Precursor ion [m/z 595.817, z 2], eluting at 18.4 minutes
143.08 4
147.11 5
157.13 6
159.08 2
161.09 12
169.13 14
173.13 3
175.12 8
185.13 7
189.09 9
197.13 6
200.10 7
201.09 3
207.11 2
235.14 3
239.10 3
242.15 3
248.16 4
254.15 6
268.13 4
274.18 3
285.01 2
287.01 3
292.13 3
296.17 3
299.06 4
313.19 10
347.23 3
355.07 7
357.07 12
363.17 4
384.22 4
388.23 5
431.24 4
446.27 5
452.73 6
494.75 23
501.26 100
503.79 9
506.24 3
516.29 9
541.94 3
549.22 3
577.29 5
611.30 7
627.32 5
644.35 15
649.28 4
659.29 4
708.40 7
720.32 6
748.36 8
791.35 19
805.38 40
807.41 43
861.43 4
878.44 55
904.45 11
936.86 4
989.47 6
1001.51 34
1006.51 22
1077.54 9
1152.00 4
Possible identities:
#1 IAQAYQQNVR, probability 0.99
Modifications: none; Calculated mass: 1189.6204 Da; Bonds covered: 8 of 9; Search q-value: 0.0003; Observed mass: 1189.619 Da
Marked peaks: 157.13 [a(2)] | 175.12 [y(1)] | 185.13 [b(2)] | 313.19 [b(3)] | 363.17 [int(QAY)] | 384.22 [b(4)] | 388.23 [y(3)] | 516.29 [y(4)] | 627.32 [y(5)-NH3] | 644.35 [y(5)] | 807.41 [y(6)] | 878.44 [y(7)] | 1006.51 [y(8)] | 1077.54 [y(9)]

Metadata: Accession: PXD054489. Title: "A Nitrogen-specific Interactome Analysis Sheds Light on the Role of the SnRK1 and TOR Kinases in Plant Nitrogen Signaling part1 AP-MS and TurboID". The origin of the sample is Arabidopsis thaliana. Experimental condition: strain: PSB-D cell culture; material: cell suspension culture cells. Protease for the digest: trypsin. Data acquired on Q Exactive.